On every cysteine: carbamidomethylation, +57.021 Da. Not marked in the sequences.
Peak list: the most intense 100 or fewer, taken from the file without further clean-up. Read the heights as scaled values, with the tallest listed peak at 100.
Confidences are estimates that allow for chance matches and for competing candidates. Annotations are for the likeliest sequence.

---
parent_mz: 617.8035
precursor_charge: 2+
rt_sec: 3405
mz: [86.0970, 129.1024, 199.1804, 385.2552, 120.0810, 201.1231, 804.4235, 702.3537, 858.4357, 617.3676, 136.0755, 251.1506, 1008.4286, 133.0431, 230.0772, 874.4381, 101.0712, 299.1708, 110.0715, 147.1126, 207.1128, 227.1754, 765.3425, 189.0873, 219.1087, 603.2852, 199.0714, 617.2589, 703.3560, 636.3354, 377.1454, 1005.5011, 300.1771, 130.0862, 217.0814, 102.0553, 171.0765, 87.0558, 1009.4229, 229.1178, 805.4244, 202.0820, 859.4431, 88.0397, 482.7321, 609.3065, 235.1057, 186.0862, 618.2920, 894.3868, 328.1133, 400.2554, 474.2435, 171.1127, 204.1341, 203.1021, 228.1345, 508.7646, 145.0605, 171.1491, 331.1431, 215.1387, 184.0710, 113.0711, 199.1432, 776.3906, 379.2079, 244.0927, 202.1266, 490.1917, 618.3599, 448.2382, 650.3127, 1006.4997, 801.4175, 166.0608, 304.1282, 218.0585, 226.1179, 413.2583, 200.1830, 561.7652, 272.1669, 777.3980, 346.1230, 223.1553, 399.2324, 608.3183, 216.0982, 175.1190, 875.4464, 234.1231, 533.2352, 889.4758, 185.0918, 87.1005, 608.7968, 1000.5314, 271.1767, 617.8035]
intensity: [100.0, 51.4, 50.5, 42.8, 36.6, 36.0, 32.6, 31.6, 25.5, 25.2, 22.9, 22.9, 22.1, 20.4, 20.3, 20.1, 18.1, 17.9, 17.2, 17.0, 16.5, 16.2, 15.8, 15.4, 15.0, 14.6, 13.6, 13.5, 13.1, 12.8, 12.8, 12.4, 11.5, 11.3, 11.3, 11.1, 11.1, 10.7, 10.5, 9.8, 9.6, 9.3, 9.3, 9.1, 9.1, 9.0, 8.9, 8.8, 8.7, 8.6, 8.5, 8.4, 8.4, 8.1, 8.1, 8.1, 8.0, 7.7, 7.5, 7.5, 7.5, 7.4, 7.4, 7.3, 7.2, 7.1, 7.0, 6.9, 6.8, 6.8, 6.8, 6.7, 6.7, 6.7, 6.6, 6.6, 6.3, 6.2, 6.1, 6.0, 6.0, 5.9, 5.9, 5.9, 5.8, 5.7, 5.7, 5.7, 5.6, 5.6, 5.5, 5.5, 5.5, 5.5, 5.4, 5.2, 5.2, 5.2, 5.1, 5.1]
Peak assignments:
147.1126	y1
448.2382	y4
650.3127	y6
765.3425	y7
894.3868	y8
1008.4286	y9
227.1754	b2
129.1024	y1-H2O
130.0862	y1-NH3
199.1804	a2
608.7968	prec-H2O++
617.8035	prec++
86.0970	immonium L/I
87.0558	immonium N
88.0397	immonium D
102.0553	immonium E
87.1005	immonium L/I isotope
200.1830	a2 isotope
Possible peptides:
1) LLNEDAMATEK (0.98)
PTMs: none | Elemental formula: C51H87N13O20S | Intensity explained: 27% | Termini: one end was not made by the enzyme

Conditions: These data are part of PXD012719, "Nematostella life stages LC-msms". Biological source: Nematostella vectensis. The digesting enzyme was trypsin. Acquired on Q Exactive with HCD.